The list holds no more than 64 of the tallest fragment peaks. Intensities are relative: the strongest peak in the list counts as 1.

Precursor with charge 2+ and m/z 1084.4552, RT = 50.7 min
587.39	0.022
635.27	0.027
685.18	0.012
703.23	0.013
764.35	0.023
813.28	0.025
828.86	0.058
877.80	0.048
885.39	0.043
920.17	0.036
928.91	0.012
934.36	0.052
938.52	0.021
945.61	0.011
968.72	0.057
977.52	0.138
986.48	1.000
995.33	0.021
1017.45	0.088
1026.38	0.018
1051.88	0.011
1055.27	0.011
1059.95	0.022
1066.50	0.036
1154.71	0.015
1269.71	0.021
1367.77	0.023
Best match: [+229.1629]-K[+229.1629]STYFS[+79.9663]DEEELS[+79.9663]D 70%; [+229.1629]-K[+229.1629]S[+79.9663]TYFSDEEELS[+79.9663]D 15%; [+229.1629]-K[+229.1629]ST[+79.9663]YFSDEEELS[+79.9663]D 10%
The peaks do not settle the modification site.
Peak labels for the leading candidate:
b1	587.39
b7-H3PO4^2	635.27
y6-H3PO4	703.23
b9-H3PO4^2	764.35
b10-H3PO4^2	828.86
b11-H3PO4^2	885.39
b4	938.52
b6-H3PO4	1154.71
b7-H3PO4	1269.71
b7	1367.77

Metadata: Sample source (organism): Homo sapiens. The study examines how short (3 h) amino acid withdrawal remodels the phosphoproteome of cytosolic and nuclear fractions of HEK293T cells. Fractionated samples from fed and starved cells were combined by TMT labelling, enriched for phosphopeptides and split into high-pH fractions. Nuclear/cytosolic fractionation; LysC/trypsin digestion, TMT labelling and pooling, Fe-NTA phosphopeptide enrichment, high-pH reversed-phase fractionation (6 fractions); nanoLC on Accucore150 C18, Orbitrap Fusion Lumos, SPS-MS3 TMT. Sample details: strain: HEK293T; material: cells; extract: phosphopeptide enrichment (Fe-NTA); fraction: 4. The peptides result from digestion with trypsin. Run on Orbitrap Fusion Lumos, fragmented with CID. The fragment scans are low resolution (about ±0.5 m/z).